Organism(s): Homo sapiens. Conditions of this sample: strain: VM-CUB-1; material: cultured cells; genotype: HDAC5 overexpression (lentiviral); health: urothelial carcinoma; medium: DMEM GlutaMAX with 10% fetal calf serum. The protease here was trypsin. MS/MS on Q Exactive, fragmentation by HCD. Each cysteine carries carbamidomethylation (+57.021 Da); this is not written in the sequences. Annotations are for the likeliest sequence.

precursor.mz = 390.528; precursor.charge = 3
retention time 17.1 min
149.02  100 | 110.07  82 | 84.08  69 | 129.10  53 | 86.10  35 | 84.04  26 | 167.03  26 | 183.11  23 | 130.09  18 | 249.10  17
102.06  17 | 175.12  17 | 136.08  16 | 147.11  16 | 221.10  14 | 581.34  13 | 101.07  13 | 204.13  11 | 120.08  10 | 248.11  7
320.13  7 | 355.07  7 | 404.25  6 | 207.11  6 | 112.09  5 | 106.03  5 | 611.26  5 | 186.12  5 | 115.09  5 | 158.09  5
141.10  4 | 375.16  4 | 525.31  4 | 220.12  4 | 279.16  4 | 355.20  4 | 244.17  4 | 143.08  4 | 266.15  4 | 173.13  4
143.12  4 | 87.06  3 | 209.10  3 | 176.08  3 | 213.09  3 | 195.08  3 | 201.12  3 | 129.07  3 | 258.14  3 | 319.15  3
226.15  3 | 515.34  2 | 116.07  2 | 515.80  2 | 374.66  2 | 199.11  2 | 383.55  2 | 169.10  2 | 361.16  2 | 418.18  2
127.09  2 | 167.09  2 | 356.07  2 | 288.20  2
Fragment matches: y1 147.11; y2 204.13; y4 404.25; y1-H2O 129.10; y1-NH3 130.09; y2-H2O 186.12; b2-H2O 248.11; b2-NH3 249.10; b3-H2O 319.15; b3-NH3 320.13; b5-H2O 611.26; b6-H2O++ 374.66; b6-NH3++ 375.16; b7-H2O++ 418.18; a1 101.07; int(SLG) 258.14; imm(E-H2O) 84.04; imm(K-NH3) 84.08; imm(L/I) 86.10; imm(E) 102.06; imm(H) 110.07; imm(Y) 136.08
Candidates, best first:
#1 QHAYEHSLGK - 0.90
Theoretical neutral mass: 1168.5625 Da; Intensity explained: 56%; Bonds covered: 3 of 9; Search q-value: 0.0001; Source protein: Perilipin-3 (PLIN3, O60664); Protein positions: 248-257